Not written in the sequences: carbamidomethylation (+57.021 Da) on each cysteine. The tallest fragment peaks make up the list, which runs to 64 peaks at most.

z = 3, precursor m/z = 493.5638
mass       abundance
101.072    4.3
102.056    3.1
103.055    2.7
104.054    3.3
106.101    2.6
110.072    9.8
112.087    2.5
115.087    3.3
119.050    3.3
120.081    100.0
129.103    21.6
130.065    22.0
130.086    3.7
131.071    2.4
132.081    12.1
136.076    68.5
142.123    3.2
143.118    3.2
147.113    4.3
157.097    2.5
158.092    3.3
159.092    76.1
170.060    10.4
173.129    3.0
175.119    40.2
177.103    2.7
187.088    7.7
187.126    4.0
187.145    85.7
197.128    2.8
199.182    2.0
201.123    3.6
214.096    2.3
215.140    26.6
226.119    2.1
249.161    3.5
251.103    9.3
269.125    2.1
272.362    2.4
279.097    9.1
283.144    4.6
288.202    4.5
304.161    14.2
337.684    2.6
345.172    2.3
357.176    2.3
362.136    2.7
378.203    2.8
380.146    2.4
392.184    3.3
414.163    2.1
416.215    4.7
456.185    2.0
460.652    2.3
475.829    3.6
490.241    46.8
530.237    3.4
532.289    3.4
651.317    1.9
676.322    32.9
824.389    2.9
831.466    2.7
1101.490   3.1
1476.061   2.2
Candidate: TLYDYFWWER
Reliability: very high, 99%
Molecular formula: C74H91N15O18
Error: +2.0 ppm
Intensity explained: 72%
Bond coverage: 6 of 9
Protein: Ceramide synthase 2 (CERS2, Q96G23)
Location: 4-13
Organism: Homo sapiens
Order not shown by the fragments: T1-L2, D4-F6
Ion assignments:
mz,ion
102.056,immonium E
112.087,immonium R-NH3
120.081,immonium F
136.076,immonium Y
158.092,y1-NH3
159.092,immonium W
175.119,y1
187.145,a2
197.128,b2-H2O
215.140,b2
251.103,int. YD-CO
279.097,int. YD
304.161,y2
378.203,b3
392.184,int. LYD
490.241,y3
676.322,y4
1101.490,y7

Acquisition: Organism(s): Homo sapiens. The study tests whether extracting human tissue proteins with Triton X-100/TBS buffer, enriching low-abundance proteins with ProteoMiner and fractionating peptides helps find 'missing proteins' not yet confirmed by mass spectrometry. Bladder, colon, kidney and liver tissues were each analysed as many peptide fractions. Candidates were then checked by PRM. Sample details: material: kidney tissue; method: LC-MS/MS, Q Exactive HF. Which fragmentation method? HCD.